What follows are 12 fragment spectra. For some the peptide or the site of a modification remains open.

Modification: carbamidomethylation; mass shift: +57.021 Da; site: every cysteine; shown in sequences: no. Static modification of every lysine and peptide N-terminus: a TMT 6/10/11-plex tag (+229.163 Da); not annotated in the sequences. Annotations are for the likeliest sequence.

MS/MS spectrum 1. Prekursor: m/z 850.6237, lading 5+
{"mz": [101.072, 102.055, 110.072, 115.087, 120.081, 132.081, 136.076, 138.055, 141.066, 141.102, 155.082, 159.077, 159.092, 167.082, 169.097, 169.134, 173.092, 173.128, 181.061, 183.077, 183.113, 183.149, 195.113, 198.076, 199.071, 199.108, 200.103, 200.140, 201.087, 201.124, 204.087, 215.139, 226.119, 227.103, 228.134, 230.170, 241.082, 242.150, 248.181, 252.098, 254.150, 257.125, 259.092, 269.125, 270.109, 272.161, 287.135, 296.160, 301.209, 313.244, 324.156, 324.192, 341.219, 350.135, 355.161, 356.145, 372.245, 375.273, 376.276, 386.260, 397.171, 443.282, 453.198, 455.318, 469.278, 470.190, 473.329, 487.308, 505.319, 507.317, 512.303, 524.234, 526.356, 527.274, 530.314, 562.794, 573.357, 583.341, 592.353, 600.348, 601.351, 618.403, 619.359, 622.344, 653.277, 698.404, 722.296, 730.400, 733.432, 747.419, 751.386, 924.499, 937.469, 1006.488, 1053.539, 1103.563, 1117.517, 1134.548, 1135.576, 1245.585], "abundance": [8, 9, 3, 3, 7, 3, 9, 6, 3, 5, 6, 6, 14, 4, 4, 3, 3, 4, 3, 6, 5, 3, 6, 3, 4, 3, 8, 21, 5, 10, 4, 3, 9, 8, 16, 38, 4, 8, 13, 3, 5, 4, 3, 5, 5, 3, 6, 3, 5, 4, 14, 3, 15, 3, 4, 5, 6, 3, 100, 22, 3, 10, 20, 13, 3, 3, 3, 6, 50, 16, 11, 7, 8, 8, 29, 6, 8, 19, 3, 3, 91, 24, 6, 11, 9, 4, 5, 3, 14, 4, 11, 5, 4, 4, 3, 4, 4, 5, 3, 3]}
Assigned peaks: nothing assigned
Potential peptides: no confident match

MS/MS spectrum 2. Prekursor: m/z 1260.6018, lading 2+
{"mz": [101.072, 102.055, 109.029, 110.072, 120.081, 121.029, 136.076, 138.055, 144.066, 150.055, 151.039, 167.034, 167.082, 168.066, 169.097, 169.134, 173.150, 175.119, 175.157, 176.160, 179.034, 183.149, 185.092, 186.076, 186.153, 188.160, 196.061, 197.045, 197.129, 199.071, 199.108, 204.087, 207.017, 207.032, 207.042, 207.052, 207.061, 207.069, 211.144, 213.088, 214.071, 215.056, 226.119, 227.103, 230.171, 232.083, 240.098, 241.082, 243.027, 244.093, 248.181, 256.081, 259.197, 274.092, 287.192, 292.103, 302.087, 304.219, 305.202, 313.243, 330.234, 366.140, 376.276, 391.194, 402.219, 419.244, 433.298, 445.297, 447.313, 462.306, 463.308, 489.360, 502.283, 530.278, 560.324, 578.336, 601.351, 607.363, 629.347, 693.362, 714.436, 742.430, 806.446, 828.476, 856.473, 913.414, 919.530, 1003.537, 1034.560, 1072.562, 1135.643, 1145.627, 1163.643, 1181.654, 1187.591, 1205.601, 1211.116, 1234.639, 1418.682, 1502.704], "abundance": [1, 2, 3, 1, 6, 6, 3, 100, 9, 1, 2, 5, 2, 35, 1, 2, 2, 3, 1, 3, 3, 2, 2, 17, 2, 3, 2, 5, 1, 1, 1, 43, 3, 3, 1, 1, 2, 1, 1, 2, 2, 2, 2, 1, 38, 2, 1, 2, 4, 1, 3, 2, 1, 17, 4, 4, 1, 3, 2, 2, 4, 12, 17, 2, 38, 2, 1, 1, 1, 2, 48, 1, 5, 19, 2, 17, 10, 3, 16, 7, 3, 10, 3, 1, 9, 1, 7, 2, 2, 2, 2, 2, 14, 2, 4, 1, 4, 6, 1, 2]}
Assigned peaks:
m/z 376.276: y1
m/z 463.308: y2
m/z 578.336: y3
m/z 693.362: y4
m/z 806.446: y5
m/z 919.530: y6
m/z 1034.560: y7
m/z 1234.639: y9
m/z 287.192: b1
m/z 402.219: b2
m/z 530.278: b3
m/z 629.347: b4
m/z 742.430: b5
m/z 856.473: b6
m/z 1003.537: b7
m/z 445.297: y2-H2O
m/z 560.324: y3-H2O
m/z 1418.682: y11-H3PO4
m/z 1072.562: b8-H3PO4
m/z 1187.591: b9-H3PO4
m/z 1502.704: b12-H3PO4
m/z 259.197: a1
m/z 502.283: a3
m/z 601.351: a4
m/z 714.436: a5
m/z 828.476: a6
m/z 1211.116: prec-H3PO4²⁺
m/z 101.072: imm(Q)
m/z 102.055: imm(E)
m/z 120.081: imm(F)
m/z 230.171: intact tag
Potential peptides:
  GDQVLNFS(+79.97)DAEDLIDDSK selected as M+1 - 99%
Modifications: phosphorylation on S8; Formula: C99[13C]8H170N23[15N]2O42P; Calculated monoisotopic mass: 2518.1882 Da; Backbone bonds with an ion: 15 of 17; Protein: Microspherule protein 1 (MCRS1, Q96EZ8); Position in protein: 275-292

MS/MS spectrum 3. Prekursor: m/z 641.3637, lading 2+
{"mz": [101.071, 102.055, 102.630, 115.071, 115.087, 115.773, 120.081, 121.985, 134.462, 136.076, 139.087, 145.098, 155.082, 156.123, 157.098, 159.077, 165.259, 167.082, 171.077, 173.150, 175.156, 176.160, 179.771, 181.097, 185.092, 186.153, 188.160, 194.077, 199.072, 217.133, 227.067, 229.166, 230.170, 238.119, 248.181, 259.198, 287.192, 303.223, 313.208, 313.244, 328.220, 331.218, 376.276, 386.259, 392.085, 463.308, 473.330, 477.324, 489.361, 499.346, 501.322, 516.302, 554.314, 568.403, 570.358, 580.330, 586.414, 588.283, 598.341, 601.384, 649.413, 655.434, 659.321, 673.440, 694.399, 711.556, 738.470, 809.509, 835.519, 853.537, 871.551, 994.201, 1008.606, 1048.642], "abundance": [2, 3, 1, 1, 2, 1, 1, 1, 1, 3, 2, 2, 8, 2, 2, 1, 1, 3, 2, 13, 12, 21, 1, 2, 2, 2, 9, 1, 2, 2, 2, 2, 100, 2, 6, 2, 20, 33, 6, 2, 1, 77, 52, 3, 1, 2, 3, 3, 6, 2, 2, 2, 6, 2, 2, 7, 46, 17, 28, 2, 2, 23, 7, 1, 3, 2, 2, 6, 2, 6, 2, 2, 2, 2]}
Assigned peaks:
m/z 376.276: y1
m/z 473.330: y2
m/z 586.414: y3
m/z 331.218: b1
m/z 568.403: y3-H2O
m/z 655.434: y4-H3PO4
m/z 328.220: y4-H3PO4²⁺
m/z 853.537: y6-H3PO4
m/z 598.341: b4-H3PO4
m/z 303.223: a1
m/z 501.322: a3
m/z 230.170: intact tag
Potential peptides:
  TTPS(+79.97)IPK - 80%
  TT(+79.97)PSIPK - 15%
The doubt is over which residue is modified.

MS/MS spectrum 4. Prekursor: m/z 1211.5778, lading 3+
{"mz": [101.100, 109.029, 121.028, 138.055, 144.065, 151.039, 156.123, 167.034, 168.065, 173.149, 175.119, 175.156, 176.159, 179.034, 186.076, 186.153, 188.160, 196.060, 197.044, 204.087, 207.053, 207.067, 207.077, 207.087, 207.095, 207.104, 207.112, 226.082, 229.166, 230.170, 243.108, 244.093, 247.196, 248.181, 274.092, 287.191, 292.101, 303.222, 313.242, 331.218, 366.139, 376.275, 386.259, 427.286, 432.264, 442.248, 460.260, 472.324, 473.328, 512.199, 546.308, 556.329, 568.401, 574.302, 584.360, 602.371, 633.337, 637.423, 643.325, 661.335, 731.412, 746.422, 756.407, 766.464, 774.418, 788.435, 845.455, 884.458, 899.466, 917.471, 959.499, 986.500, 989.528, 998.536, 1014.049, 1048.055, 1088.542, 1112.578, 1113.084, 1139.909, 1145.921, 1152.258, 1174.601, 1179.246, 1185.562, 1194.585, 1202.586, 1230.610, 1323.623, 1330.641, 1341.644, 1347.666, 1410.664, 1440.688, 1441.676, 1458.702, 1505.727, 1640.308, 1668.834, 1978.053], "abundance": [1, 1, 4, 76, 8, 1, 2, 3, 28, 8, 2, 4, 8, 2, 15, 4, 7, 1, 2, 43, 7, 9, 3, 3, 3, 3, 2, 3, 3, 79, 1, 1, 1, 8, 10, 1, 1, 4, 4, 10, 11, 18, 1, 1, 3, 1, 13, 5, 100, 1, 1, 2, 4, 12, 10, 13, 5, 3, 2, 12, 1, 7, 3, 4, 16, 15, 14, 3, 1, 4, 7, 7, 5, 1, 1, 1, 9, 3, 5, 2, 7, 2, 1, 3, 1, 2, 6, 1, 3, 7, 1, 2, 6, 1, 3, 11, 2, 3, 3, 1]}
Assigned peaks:
m/z 376.275: y1
m/z 473.328: y2
m/z 602.371: y3
m/z 731.412: y4
m/z 788.435: y5
m/z 917.471: y6
m/z 331.218: b1
m/z 460.260: b2
m/z 574.302: b3
m/z 661.335: b4
m/z 774.418: b5
m/z 845.455: b6
m/z 959.499: b7
m/z 1088.542: b8
m/z 1202.586: b9
m/z 1330.641: b10
m/z 1458.702: b11
m/z 1668.834: b13
m/z 584.360: y3-H2O
m/z 899.466: y6-H2O
m/z 986.500: y7-H3PO4
m/z 1341.644: y10-H3PO4
m/z 442.248: b2-H2O
m/z 643.325: b4-H2O
m/z 756.407: b5-H2O
m/z 1185.562: b9-NH3
m/z 1440.688: b11-H2O
m/z 1441.676: b11-NH3
m/z 1048.055: b15-H3PO4²⁺
m/z 1112.578: b16-H3PO4²⁺
m/z 303.222: a1
m/z 432.264: a2
m/z 546.308: a3
m/z 633.337: a4
m/z 746.422: a5
m/z 1174.601: a9
m/z 226.082: internal-EN-H2O
m/z 243.108: internal-NQ
m/z 244.093: internal-EN
m/z 568.401: internal-PIK
m/z 230.170: intact tag
m/z 1113.084: b16-H3PO4²⁺ M+1
Potential peptides:
  TENSLANENQQPIKS(+79.97)EPES(+79.97)EGEEPK selected as M+1 - 99%
Modifications: phosphorylation on S15 and phosphorylation on S19; Formula: C138[13C]12H244N35[15N]3O61P2; Calculated monoisotopic mass: 3630.6948 Da; Backbone bonds with an ion: 18 of 24; Protein: Lysine-specific demethylase 2B (KDM2B, Q8NHM5); Position in protein: 961-985

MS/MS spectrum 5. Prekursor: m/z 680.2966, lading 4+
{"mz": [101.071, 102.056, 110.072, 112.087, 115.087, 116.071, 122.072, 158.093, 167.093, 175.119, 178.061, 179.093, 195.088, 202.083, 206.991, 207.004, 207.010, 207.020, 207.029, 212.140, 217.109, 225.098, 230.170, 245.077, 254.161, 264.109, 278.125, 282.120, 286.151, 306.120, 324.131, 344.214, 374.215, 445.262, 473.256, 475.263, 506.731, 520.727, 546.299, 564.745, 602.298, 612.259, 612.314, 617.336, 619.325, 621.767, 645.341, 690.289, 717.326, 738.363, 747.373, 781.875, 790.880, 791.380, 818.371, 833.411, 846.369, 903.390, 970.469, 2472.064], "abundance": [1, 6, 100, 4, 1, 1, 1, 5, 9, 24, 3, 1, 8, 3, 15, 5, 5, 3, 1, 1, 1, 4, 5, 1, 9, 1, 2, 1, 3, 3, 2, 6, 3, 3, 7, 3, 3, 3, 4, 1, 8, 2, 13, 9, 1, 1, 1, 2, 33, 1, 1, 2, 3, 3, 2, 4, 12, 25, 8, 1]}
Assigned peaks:
m/z 175.119: y1
m/z 374.215: y3
m/z 475.263: y4
m/z 546.299: y5
m/z 617.336: y6
m/z 833.411: y8
m/z 970.469: y9
m/z 612.314: y11²⁺
m/z 344.214: b1
m/z 473.256: b2
m/z 602.298: b3
m/z 717.326: b4
m/z 846.369: b5
m/z 903.390: b6
m/z 520.727: b7²⁺
m/z 158.093: y1-NH3
m/z 286.151: y2-NH3
m/z 790.880: y15-H3PO4²⁺
m/z 612.259: b9-H2O²⁺
m/z 445.262: a2
m/z 818.371: a5
m/z 167.093: internal-GH-CO
m/z 195.088: internal-GH
m/z 202.083: internal-SN
m/z 225.098: internal-HS
m/z 245.077: internal-ED
m/z 254.161: internal-PR
m/z 264.109: internal-GHS-H2O
m/z 282.120: internal-GHS
m/z 306.120: internal-EGH-H2O
m/z 324.131: internal-EGH
m/z 101.071: imm(Q)
m/z 102.056: imm(E)
m/z 110.072: imm(H)
m/z 112.087: imm(R-NH3)
m/z 230.170: intact tag
m/z 791.380: y15-H3PO4²⁺ M+1
Potential peptides:
  NEEDEGHSNSS(+79.97)PRHSEAATAQR - 80%
  NEEDEGHS(+79.97)NSSPRHSEAATAQR - 10%
  NEEDEGHSNS(+79.97)SPRHSEAATAQR - 10%
The doubt is over which residue is modified.
Protein: Heterogeneous nuclear ribonucleoprotein D0 (HNRNPD, Q14103); Position in protein: 73-94

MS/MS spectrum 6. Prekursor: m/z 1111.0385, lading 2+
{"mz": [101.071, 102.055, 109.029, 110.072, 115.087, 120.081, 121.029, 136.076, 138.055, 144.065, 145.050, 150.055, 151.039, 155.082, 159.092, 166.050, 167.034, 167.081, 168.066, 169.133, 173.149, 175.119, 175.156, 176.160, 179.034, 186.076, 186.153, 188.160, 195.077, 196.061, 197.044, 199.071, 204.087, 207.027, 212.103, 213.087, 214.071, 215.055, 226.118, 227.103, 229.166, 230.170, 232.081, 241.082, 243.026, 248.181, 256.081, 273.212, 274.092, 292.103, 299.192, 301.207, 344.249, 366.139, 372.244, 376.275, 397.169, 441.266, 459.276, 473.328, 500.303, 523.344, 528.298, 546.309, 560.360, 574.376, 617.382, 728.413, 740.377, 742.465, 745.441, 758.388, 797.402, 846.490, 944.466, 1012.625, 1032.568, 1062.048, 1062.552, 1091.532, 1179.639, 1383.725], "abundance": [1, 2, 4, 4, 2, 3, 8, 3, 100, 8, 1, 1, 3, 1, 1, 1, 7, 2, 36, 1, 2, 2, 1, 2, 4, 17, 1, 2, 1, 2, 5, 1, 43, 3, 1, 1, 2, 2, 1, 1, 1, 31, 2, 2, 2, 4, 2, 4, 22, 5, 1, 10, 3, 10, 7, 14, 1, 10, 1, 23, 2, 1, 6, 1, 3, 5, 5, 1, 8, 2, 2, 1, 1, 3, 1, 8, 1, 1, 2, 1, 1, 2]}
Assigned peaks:
m/z 376.275: y1
m/z 473.328: y2
m/z 560.360: y3
m/z 617.382: y4
m/z 745.441: y5
m/z 846.490: y6
m/z 1032.568: y7
m/z 1179.639: y8
m/z 1383.725: y10
m/z 301.207: b1
m/z 372.244: b2
m/z 459.276: b3
m/z 728.413: y5-NH3
m/z 441.266: b3-H2O
m/z 528.298: b4-H3PO4
m/z 740.377: b6-H3PO4
m/z 797.402: b7-H3PO4
m/z 944.466: b8-H3PO4
m/z 1091.532: b9-H3PO4
m/z 273.212: a1
m/z 344.249: a2
m/z 1062.048: prec-H3PO4²⁺
m/z 101.071: imm(Q)
m/z 120.081: imm(F)
m/z 159.092: imm(W)
m/z 230.170: intact tag
m/z 1062.552: prec-H3PO4²⁺ M+1
Potential peptides:
  AASS(+79.97)PDGFFWTQGSPK - 95%
Modifications: phosphorylation on S4; Formula: C93[13C]8H148N21[15N]2O31P; Calculated monoisotopic mass: 2220.0658 Da; Backbone bonds with an ion: 12 of 15; Protein: Inactive tyrosine-protein kinase PRAG1 (PRAG1, Q86YV5); Position in protein: 824-839

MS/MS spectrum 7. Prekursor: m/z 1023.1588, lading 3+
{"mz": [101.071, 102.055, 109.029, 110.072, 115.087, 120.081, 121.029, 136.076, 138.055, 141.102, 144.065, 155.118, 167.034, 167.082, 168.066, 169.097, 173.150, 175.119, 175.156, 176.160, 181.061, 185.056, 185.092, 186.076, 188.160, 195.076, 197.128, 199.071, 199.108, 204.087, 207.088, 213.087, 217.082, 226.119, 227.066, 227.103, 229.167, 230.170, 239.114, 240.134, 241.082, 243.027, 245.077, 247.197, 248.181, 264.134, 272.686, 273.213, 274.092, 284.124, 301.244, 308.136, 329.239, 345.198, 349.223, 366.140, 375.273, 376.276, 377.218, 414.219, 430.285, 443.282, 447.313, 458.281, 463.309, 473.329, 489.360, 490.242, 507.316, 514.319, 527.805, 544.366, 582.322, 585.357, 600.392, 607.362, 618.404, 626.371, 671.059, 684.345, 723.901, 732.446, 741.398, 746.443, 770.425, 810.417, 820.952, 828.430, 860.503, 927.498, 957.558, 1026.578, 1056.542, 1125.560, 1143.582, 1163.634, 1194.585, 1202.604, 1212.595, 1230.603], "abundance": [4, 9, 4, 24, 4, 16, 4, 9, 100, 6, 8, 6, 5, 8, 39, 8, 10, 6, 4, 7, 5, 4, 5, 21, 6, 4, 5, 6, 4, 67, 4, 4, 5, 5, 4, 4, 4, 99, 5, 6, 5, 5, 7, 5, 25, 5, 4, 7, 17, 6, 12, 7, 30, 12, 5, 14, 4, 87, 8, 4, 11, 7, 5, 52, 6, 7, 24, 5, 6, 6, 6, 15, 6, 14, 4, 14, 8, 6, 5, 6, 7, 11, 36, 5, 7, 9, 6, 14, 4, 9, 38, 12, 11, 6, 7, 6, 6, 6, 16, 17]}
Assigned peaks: nothing assigned
Potential peptides: unidentified

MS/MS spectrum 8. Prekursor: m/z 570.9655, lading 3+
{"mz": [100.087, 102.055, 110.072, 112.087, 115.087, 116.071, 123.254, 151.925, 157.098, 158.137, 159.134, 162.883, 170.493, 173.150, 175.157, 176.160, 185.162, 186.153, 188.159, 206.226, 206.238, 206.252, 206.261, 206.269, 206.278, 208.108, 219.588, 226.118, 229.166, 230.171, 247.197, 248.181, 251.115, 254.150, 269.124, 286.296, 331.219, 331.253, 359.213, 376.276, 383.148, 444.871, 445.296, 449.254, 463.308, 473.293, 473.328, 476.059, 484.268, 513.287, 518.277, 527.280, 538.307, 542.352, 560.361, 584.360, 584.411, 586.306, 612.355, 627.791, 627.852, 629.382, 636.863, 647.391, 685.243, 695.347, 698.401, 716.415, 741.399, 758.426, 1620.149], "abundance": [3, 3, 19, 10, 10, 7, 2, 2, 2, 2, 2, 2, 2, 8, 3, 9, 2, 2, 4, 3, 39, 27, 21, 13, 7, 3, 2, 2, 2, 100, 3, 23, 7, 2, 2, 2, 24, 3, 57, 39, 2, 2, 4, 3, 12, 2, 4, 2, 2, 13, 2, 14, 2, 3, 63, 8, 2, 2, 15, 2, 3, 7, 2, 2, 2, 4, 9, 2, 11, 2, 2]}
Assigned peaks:
m/z 376.276: y1
m/z 463.308: y2
m/z 560.361: y3
m/z 359.213: b1
m/z 513.287: b3
m/z 612.355: b4
m/z 741.399: b5
m/z 449.254: b6²⁺
m/z 445.296: y2-H2O
m/z 542.352: y3-H2O
m/z 629.382: y4-H3PO4
m/z 716.415: y5-H3PO4
m/z 627.852: y10-H3PO4²⁺
m/z 527.280: b8-H3PO4²⁺
m/z 331.219: a1
m/z 584.360: a4
m/z 538.307: prec-H3PO4³⁺
m/z 157.098: internal-GV
m/z 254.150: internal-PGV
m/z 102.055: imm(E)
m/z 112.087: imm(R-NH3)
m/z 230.171: intact tag
Potential peptides:
  EPGVERSS(+79.97)PSK - 50%
  EPGVERS(+79.97)SPSK - 50%
The doubt is over which residue is modified.
Protein: Breast cancer type 1 susceptibility protein (BRCA1, P38398); Position in protein: 1490-1500

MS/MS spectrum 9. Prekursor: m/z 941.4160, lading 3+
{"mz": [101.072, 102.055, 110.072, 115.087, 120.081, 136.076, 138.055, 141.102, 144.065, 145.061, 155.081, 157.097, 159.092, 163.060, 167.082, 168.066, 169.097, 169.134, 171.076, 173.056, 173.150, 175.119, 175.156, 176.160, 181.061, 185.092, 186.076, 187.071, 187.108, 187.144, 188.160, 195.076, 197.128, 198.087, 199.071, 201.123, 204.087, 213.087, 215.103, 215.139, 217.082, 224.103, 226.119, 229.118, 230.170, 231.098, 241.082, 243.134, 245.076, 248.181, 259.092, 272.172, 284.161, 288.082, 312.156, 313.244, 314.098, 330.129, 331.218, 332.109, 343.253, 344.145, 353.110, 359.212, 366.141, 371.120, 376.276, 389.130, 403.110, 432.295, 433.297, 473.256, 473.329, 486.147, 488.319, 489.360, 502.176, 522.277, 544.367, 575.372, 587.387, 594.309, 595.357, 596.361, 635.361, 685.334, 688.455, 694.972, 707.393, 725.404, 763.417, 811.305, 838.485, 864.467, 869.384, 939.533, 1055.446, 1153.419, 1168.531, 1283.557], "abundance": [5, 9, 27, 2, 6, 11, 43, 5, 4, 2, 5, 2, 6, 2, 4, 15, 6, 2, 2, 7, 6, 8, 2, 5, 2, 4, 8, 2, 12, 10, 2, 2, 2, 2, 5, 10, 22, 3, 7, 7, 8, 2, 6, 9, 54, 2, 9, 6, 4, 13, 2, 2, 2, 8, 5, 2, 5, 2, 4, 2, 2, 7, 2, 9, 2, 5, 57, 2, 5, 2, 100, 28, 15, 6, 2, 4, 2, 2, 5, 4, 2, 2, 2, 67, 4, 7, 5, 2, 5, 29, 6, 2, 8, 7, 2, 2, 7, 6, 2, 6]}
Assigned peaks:
m/z 376.276: y1
m/z 433.297: y2
m/z 596.361: y3
m/z 725.404: y4
m/z 838.485: y5
m/z 939.533: y6
m/z 359.212: b1
m/z 473.256: b2
m/z 685.334: b4
m/z 1153.419: b8
m/z 707.393: y4-H2O
m/z 869.384: b6-H3PO4
m/z 1055.446: b8-H3PO4
m/z 1168.531: b9-H3PO4
m/z 1283.557: b10-H3PO4
m/z 331.218: a1
m/z 145.061: internal-DG-CO
m/z 173.056: internal-DG
m/z 185.092: internal-PD-CO
m/z 187.071: internal-DA
m/z 187.108: internal-DV-CO
m/z 187.144: internal-TL-CO
m/z 197.128: internal-TL-H2O
m/z 199.071: internal-DT-H2O
m/z 201.123: internal-DL-CO
m/z 213.087: internal-PD
m/z 215.103: internal-DV
m/z 215.139: internal-TL
m/z 217.082: internal-DT
m/z 229.118: internal-DL
m/z 243.134: internal-LE
m/z 288.082: internal-DGD
m/z 314.098: internal-DDT-H2O
m/z 330.129: internal-DVD
m/z 332.109: internal-DDT
m/z 344.145: internal-DLD
m/z 389.130: internal-GDDT
m/z 403.110: internal-DGDD
m/z 102.055: imm(E)
m/z 136.076: imm(Y)
m/z 230.170: intact tag
Potential peptides:
  ENPDS(+79.97)DADLDVDGDDTLEYGK selected as M+1 - 99%
Modifications: phosphorylation on S5; Formula: C109[13C]8H180N25[15N]2O51P; Calculated monoisotopic mass: 2820.2268 Da; Backbone bonds with an ion: 10 of 20; Protein: E3 ubiquitin-protein ligase RNF220 (RNF220, Q5VTB9); Position in protein: 386-406

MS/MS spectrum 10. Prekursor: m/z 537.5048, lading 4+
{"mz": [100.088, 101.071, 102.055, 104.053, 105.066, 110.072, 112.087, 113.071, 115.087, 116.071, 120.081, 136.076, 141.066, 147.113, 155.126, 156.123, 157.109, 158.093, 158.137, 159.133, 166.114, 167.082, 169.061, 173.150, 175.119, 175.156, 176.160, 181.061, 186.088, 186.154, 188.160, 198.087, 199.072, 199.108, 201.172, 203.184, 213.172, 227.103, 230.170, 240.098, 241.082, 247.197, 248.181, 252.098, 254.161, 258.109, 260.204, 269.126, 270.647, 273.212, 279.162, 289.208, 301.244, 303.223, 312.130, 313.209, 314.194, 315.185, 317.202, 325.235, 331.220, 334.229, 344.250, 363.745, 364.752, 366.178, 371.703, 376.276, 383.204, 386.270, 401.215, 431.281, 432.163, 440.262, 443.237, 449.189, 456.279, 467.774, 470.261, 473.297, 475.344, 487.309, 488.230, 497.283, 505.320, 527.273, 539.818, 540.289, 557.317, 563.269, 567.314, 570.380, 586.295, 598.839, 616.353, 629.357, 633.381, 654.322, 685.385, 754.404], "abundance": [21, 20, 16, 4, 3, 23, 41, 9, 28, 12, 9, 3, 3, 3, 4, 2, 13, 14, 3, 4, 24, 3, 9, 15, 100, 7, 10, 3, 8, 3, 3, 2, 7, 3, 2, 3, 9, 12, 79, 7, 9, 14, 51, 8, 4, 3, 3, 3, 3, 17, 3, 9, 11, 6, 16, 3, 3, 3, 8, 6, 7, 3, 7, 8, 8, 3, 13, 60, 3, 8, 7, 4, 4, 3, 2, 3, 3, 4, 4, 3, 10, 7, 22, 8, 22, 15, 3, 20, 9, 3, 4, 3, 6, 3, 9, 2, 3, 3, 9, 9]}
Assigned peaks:
m/z 175.119: y1
m/z 331.220: y2
m/z 166.114: y2²⁺
m/z 557.317: y4
m/z 279.162: y4²⁺
m/z 685.385: y5
m/z 371.703: y6²⁺
m/z 386.270: b1
m/z 473.297: b2
m/z 157.109: y1-H2O
m/z 158.093: y1-NH3
m/z 313.209: y2-H2O
m/z 314.194: y2-NH3
m/z 443.237: y3-NH3
m/z 540.289: y4-NH3
m/z 270.647: y4-NH3²⁺
m/z 456.279: b2-NH3
m/z 629.357: b4-H3PO4
m/z 315.185: b4-H3PO4²⁺
m/z 654.322: b9-H3PO4²⁺
m/z 383.204: internal-PER
m/z 101.071: imm(Q)
m/z 102.055: imm(E)
m/z 104.053: imm(M)
m/z 112.087: imm(R-NH3)
m/z 120.081: imm(F)
m/z 230.170: intact tag
Potential peptides:
  RSSS(+79.97)FREMDGQPERR - 40%
  RSS(+79.97)SFREMDGQPERR - 40%
  RS(+79.97)SSFREMDGQPERR - 15%
The doubt is over which residue is modified.
Protein: Tyrosine-protein kinase ABL1 (ABL1, P00519); Position in protein: 617-631

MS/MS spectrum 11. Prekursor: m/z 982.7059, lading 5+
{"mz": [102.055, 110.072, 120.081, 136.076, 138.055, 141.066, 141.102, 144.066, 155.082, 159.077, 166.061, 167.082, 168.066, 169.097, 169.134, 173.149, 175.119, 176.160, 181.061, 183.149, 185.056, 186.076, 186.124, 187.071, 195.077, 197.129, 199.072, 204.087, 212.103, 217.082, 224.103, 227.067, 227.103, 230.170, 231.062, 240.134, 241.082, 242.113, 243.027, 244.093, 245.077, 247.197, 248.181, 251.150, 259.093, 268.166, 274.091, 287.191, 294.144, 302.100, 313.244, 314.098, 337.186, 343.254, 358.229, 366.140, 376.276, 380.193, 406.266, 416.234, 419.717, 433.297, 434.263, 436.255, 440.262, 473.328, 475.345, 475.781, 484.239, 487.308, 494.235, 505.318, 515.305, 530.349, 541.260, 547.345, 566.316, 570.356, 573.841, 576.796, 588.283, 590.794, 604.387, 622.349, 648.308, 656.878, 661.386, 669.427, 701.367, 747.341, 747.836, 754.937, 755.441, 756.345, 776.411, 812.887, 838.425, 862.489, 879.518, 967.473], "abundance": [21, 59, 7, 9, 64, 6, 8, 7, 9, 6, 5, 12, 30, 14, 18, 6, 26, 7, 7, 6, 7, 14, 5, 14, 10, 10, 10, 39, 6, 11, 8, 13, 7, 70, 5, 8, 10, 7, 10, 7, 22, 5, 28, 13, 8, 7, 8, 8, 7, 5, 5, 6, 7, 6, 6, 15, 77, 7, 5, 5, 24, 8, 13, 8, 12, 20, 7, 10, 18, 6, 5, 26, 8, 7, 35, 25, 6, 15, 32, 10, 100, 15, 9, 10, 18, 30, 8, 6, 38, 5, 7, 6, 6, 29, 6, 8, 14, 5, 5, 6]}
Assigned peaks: nothing assigned
Potential peptides: no confident match

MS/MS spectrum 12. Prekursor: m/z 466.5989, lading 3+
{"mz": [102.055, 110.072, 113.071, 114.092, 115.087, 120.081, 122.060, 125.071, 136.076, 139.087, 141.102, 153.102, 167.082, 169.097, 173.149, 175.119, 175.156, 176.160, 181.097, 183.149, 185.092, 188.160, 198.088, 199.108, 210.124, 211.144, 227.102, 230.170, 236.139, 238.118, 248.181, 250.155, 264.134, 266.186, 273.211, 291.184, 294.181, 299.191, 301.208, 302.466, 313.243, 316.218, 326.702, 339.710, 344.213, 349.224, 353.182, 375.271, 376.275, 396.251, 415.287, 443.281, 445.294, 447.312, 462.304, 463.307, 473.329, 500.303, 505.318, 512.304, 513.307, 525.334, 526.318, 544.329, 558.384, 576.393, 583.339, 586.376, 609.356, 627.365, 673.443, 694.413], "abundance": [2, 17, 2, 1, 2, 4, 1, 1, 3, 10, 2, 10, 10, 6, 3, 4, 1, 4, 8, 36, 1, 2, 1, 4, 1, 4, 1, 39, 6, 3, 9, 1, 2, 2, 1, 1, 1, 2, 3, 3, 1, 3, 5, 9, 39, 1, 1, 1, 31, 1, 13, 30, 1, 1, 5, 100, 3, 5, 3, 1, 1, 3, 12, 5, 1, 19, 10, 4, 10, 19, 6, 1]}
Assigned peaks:
m/z 376.275: y1
m/z 463.307: y2
m/z 576.393: y3
m/z 673.443: y4
m/z 344.213: b1
m/z 443.281: b2
m/z 544.329: b3
m/z 445.294: y2-H2O
m/z 558.384: y3-H2O
m/z 526.318: b3-H2O
m/z 627.365: b4-H3PO4
m/z 316.218: a1
m/z 415.287: a2
m/z 183.149: internal-PI-CO
m/z 211.144: internal-PI
m/z 230.170: intact tag
Potential peptides:
  NVTT(+79.97)PISK - 95%
Modifications: phosphorylation on T4; Formula: C53[13C]8H107N12[15N]2O20P; Calculated monoisotopic mass: 1396.7733 Da; Backbone bonds with an ion: 7 of 7; Protein: Abnormal spindle-like microcephaly-associated protein (ASPM, Q8IZT6); Position in protein: 619-626

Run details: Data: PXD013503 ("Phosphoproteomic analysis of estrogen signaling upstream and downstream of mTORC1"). The sample originates from Homo sapiens. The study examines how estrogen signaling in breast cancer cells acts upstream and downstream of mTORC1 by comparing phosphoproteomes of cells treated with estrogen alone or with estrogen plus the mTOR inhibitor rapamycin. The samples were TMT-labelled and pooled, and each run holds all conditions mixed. Note that the instrument was Q Exactive.